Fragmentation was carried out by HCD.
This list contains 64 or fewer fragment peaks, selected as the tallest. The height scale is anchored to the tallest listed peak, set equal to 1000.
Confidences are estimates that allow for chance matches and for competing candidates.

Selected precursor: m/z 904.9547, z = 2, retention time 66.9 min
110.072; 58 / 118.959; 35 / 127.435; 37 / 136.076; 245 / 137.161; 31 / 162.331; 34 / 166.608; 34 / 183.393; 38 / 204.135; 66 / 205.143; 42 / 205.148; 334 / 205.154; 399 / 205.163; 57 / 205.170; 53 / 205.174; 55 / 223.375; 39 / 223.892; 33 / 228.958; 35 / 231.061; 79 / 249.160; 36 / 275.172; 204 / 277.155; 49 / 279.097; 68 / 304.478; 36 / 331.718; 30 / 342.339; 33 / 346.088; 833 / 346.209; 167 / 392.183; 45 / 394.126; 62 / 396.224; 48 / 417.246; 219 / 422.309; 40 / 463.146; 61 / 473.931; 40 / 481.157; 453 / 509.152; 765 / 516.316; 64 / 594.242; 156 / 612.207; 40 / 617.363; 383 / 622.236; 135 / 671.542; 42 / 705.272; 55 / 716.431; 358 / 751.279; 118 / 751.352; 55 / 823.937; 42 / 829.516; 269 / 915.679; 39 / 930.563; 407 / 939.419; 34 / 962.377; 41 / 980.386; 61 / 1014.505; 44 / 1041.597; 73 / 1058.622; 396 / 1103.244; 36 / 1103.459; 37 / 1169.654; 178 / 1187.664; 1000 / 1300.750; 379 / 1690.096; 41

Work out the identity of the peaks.
y2 = 204.135, y3 = 275.172, y4 = 346.209, y5 = 417.246, y6 = 516.316, y7 = 617.363, y8 = 716.431, y9 = 829.516, y10 = 930.563, y11 = 1058.622, y12 = 1187.664, y13 = 1300.750, b2 = 231.061, b3 = 346.088, b4 = 509.152, b5 = 622.236, b6 = 751.279, b8 = 980.386, y11-NH3 = 1041.597, y12-H2O = 1169.654, b8-H2O = 962.377, a4 = 481.157, a5 = 594.242, YI-CO internal = 249.160, YI internal = 277.155, DY internal = 279.097, DYI internal = 392.183, DDY internal = 394.126, immonium Y = 136.076

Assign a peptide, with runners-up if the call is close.
DDDYIEQTLVTVAAAGK [very strong]

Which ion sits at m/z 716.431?
Ion y8 is the peak at m/z 716.431: the last 8 residues (VTVAAAGK), charge 1+.